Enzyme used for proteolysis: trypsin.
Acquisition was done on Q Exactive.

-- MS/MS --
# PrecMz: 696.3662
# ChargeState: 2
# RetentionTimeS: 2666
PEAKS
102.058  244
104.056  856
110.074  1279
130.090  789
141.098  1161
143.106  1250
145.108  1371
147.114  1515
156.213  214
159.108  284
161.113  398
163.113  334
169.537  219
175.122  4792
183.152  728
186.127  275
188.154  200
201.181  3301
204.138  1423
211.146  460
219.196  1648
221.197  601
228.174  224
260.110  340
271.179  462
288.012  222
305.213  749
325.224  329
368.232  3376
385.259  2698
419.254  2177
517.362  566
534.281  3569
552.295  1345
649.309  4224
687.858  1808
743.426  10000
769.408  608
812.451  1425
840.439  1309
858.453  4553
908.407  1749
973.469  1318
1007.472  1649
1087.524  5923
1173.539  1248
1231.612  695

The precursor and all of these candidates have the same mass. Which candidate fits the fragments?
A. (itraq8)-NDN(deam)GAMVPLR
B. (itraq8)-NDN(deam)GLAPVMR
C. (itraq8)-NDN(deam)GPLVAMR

A, (itraq8)-NDN(deam)GAMVPLR. The b and y ion matches total 10 for A, 7 for B and 7 for C.

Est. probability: 99%
Peaks accounted for: y1 175.122, y2-NH3 271.179, whole tag 305.213, y3-NH3 368.232, y3 385.259, b1 419.254, b2 534.281, b3 649.309, precursor-NH3++ 687.858, y7 743.426, y8 858.453, b6 908.407, y9 973.469, b7 1007.472, b8-NH3 1087.524